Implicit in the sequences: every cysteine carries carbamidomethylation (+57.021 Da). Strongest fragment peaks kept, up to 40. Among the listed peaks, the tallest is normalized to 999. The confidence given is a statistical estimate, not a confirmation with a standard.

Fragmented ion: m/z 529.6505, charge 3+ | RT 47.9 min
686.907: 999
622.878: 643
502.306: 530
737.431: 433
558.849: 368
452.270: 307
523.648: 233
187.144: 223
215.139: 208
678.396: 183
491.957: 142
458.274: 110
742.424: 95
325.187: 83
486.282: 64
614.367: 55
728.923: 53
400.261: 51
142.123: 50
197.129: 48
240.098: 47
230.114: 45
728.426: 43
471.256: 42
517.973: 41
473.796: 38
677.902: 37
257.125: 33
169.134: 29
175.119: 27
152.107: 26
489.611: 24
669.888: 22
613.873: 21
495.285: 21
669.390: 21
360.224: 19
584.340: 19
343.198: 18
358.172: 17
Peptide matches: {"LTQQIGFLERIIR": "99%"}
PTMs: none
Formula: C72H123N21O19
Monoisotopic mass: 1585.9304 Da
Share of listed intensity explained: 86%
Order not shown by the fragments: L8-I12
Marked peaks: y1+ 175.12; y6++ 400.26; y7++ 473.80; y8++ 502.31; y9++ 558.85; y10++ 622.88; y11++ 686.91; y11+++ 458.27; y12++ 737.43; y12+++ 491.96; b2+ 215.14; b3+ 343.20; b4+ 471.26; b5+ 584.34; y10-H2O++ 613.87; y10-NH3++ 614.37; y11-H2O++ 677.90; y11-NH3++ 678.40; y12-H2O++ 728.43; y12-NH3++ 728.92; b2-H2O+ 197.13; b3-H2O+ 325.19; a2+ 187.14; parent-H2O+++ 523.65; int TQ 230.11; int QQ 257.13; int TQQ 358.17

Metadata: Sample conditions: run type: standard. Fragmentation method: HCD. Source: synthetic peptides.